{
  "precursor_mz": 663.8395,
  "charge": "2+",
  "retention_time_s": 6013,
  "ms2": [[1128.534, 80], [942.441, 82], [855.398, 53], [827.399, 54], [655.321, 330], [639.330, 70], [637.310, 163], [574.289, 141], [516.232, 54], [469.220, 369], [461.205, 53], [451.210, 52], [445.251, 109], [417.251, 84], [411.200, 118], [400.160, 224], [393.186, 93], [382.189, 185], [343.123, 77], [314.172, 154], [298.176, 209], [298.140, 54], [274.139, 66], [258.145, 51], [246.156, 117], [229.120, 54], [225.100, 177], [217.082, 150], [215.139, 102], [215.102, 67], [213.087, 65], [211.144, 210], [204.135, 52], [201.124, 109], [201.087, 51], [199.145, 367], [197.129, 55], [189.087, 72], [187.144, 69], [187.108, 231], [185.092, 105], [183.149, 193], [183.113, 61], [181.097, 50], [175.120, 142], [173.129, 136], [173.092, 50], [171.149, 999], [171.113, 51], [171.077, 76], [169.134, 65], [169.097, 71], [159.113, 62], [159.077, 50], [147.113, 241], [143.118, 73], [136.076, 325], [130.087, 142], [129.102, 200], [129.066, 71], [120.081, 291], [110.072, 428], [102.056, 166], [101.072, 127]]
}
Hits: {"VVDTSGIPFHSPA": "very high, 99%"}
PTMs: none
Molecular formula: C60H91N15O19
Mass error: +2.2 ppm
Intensity explained: 44%
Cleavages seen: 6 of 12
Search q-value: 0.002
Source protein: Fatty acid synthase (fasn-1, P91871)
Residues: 714-726
Peptide ends: one end was not made by the enzyme
Order not shown by the fragments: T4-I7, P8-F9, P12-A13
Explained peaks:
* 110.072 = imm. H
* 120.081 = imm. F
* 169.097 = y2-H2O
* 171.149 = a2
* 187.108 = y2
* 199.145 = b2
* 258.145 = int SGI
* 274.139 = y3
* 314.172 = b3
* 382.189 = int PFH
* 393.186 = y4-H2O
* 411.200 = y4
* 469.220 = int PFHS
* 637.310 = y6-H2O
* 655.321 = y6
* 1128.534 = y11

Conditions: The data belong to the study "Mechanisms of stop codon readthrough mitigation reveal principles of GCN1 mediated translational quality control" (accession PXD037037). Organisms in this study: Caenorhabditis elegans and Homo sapiens. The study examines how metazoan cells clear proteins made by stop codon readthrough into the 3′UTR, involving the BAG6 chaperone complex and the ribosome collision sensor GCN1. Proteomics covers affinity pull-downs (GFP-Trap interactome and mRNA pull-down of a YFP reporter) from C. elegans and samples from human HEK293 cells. Enzymatic digestion was performed using trypsin. The mass spectrometer used was Q Exactive HF, with HCD as the fragmentation method.